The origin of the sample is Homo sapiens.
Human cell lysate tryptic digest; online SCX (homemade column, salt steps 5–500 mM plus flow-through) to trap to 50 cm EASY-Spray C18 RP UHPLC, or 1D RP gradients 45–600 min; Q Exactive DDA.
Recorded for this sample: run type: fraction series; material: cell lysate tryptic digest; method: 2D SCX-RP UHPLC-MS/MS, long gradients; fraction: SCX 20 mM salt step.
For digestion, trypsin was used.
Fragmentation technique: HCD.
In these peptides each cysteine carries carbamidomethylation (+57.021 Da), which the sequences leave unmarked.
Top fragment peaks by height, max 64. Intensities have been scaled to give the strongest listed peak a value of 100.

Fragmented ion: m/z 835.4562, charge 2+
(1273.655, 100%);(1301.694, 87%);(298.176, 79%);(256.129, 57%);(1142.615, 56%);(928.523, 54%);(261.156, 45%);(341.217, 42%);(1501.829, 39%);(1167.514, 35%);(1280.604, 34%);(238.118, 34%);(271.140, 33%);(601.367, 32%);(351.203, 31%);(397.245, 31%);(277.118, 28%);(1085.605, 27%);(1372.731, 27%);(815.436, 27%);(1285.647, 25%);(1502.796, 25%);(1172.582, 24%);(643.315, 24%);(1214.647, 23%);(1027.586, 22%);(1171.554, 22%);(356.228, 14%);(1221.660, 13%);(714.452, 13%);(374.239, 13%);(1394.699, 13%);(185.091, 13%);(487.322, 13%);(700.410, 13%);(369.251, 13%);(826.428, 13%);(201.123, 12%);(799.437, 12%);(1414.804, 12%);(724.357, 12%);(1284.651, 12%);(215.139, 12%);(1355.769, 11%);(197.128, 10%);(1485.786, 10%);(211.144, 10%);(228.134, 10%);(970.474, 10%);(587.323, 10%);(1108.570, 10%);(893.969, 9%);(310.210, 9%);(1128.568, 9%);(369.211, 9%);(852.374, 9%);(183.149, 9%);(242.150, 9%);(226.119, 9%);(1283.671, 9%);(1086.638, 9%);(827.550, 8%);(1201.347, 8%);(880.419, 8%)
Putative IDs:
  SPLVMDVLN[+0.9840]IQGVQR: 0.99
PTMs: deamidation on N9 | Calculated monoisotopic mass: 1668.8869 Da | Matched intensity: 34% | Backbone bonds with an ion: 9 of 14 | Precursor neutral mass: 1668.898 Da | Residues whose order the peaks leave open: S1-P2, Q11-R15
Annotated peaks: y11 = 1273.655 | b3 = 298.176 | y10 = 1142.615 | y8 = 928.523 | b4 = 397.245 | y12 = 1372.731 | y7 = 815.436 | b6 = 643.315 | y9 = 1027.586 | b2 = 185.091 | y6 = 700.410 | a4 = 369.251 | b7-H2O = 724.357 | y13 = 1485.786 | y5 = 587.323 | internal-PLV = 310.210